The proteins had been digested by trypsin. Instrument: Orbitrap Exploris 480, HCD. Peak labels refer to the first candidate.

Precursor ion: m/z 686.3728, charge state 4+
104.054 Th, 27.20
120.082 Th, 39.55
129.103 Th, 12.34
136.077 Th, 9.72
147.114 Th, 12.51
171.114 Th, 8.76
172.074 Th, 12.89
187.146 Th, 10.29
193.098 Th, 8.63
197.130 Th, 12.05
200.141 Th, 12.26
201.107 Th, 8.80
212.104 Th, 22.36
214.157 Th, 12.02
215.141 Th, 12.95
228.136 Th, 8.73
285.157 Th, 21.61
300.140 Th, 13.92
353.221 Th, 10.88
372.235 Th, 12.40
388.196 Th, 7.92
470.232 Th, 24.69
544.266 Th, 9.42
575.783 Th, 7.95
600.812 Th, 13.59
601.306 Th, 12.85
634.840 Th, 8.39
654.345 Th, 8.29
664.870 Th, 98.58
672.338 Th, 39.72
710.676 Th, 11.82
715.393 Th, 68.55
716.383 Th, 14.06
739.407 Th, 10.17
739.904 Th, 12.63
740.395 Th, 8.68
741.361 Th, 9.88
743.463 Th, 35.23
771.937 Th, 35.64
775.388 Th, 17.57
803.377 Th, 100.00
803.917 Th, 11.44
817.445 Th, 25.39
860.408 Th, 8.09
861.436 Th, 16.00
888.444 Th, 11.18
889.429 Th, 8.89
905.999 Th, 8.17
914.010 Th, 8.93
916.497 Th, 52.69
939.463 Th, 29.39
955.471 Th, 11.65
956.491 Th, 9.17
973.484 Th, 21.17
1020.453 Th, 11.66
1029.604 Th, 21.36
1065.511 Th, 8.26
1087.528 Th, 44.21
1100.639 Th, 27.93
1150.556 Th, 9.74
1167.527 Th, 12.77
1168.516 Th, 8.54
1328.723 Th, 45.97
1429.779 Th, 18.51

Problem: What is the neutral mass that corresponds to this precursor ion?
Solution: It comes to 2741.462 Da, via (m/z − 1.00728) × 4.

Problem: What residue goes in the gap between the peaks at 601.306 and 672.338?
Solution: Gap 71.032: alanine (A), residue mass 71.037.

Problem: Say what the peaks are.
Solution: 147.114 -> y1; 817.445 -> y7; 1029.604 -> y9; 1100.639 -> y10; 1328.723 -> y12; 664.870 -> y12(2+); 1429.779 -> y13; 715.393 -> y13(2+); 771.937 -> y14(2+); 914.010 -> y17(2+); 601.306 -> b5; 672.338 -> b6; 803.377 -> b7; 973.484 -> b9; 1087.528 -> b10; 544.266 -> b10(2+); 600.812 -> b11(2+); 129.103 -> y1-H2O; 955.471 -> b9-H2O; 775.388 -> a7; 171.114 -> internal-IG; 172.074 -> internal-GN; 187.146 -> internal-IT-CO; 197.130 -> internal-IT-H2O; 200.141 -> internal-NI-CO; 215.141 -> internal-IT; 228.136 -> internal-NI; 285.157 -> internal-IGN; 300.140 -> internal-PMA; 104.054 -> immonium M

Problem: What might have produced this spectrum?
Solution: LSRDEAMIGNIITPMAIVDEQGKIK (firm, 99%)

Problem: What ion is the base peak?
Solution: Assignment for m/z 803.377: b7, i.e. the first 7 residues (LSRDEAM), charge 1+.

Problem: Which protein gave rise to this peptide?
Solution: Chemotaxis protein (C3Y92_16490, A0A4P6HNC6, Solidesulfovibrio carbinolicus), residues 100 to 124.

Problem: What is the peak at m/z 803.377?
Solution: Peak m/z 803.377 -> b7: the first 7 residues (LSRDEAM), charge 1+.

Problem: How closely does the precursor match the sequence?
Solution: Compared with the calculated m/z (686.3687), the error amounts to +6.0 ppm.